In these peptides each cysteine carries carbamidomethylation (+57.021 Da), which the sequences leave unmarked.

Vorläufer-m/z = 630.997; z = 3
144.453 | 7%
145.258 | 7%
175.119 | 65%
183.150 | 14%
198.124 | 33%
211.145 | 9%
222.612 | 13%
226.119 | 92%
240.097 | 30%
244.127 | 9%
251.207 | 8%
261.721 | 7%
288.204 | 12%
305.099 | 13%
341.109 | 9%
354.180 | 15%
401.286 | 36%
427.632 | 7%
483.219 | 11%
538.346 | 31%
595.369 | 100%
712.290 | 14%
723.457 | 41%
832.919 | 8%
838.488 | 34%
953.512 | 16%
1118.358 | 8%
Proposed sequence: IPQQEGGDLDDKGHLLR [0.99]
Mods: none | Theoretical neutral mass: 1889.9595 Da | Share of listed intensity explained: 78% | Bonds covered: 9 of 16 | Species: Sordaria macrospora | Observed mass: 1889.969 Da | Order taken from the database: I1-P2, Q3-L9
Fragment assignments:
m/z 595.369: y5
m/z 226.119: int PQ
m/z 175.119: y1
m/z 723.457: y6
m/z 401.286: y3
m/z 838.488: y7
m/z 198.124: int PQ-CO
m/z 538.346: y4
m/z 953.512: y8
m/z 354.180: int PQQ
m/z 183.150: a2
m/z 288.204: y2
m/z 483.219: int PQQE
m/z 211.145: b2

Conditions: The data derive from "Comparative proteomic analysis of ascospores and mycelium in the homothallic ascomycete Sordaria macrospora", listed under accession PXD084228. Source organism: Sordaria macrospora. Digestion was done with trypsin. Instrument: Q Exactive HF (fragmentation by HCD).